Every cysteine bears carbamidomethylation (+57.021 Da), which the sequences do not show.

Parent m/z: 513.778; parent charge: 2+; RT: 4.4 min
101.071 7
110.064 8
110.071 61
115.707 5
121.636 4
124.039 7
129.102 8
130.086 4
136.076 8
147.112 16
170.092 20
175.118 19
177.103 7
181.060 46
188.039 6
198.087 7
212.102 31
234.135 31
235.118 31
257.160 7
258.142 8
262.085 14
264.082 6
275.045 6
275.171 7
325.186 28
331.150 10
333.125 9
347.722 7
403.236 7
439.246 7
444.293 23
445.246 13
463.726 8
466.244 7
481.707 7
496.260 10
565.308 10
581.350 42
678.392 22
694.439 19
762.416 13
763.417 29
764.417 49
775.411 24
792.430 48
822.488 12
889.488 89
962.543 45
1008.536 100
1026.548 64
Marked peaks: y1 +R 175.118 | y3 +QY 466.244 | y4 +V 565.308 | y5 +I 678.392 | y6 +N 792.430 | y7 +P 889.488 | y7^2 445.246 | b2 +HP 235.118 | y6-17 775.411 | b3-18 331.150 | parent 1026.548 | internal PNI 325.186 | Q immonium 101.071 | H immonium 110.071 | Y immonium 136.076
ID: HPNIVQYR (99%)
Modified residues: none
Cleavages seen: 6 of 7
Precursor neutral mass: 1025.541 Da

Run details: Digestion enzyme: trypsin. Acquisition instrument: Orbitrap Fusion Lumos.